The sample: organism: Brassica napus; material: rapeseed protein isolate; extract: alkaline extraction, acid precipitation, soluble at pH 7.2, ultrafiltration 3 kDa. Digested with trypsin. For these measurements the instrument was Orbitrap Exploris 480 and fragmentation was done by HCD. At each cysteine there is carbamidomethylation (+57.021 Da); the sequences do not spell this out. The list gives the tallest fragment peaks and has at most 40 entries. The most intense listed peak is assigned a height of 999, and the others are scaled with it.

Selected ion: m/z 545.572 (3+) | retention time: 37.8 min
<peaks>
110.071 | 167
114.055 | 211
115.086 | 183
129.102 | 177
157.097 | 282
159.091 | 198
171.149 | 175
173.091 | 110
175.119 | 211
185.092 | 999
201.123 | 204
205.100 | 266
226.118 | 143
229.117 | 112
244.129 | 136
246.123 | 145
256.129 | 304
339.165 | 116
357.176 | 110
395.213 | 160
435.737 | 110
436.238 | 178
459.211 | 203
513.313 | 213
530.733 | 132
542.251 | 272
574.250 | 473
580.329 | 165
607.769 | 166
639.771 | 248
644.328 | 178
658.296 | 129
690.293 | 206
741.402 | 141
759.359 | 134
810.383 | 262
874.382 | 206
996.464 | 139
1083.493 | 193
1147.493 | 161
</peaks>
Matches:
* [+42.0106]-AAATMSWDDGKHM[+15.9949]R | very high, 99%
Mods: acetylation on the N-terminus and oxidation on M13 | Share of listed intensity explained: 77% | Backbone bonds with an ion: 11 of 13 | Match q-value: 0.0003
Labelled peaks: 110.071 [immonium H] | 114.055 [b1] | 157.097 [a2] | 159.091 [immonium W] | 173.091 [AT internal] | 175.119 [y1] | 185.092 [b2] | 226.118 [AAT-H2O internal] | 244.129 [AAT internal] | 256.129 [b3] | 339.165 [b4-H2O] | 357.176 [b4] | 395.213 [y3-CH4SO] | 459.211 [y3] | 530.733 [y8^2+] | 542.251 [y9-CH4SO^2+] | 574.250 [y9^2+] | 580.329 [y5-CH4SO] | 607.769 [y10-CH4SO^2+] | 639.771 [y10^2+] | 644.328 [y5] | 658.296 [y11-CH4SO^2+] | 690.293 [y11^2+] | 759.359 [y6] | 810.383 [y7-CH4SO] | 874.382 [y7] | 996.464 [y8-CH4SO] | 1083.493 [y9-CH4SO] | 1147.493 [y9]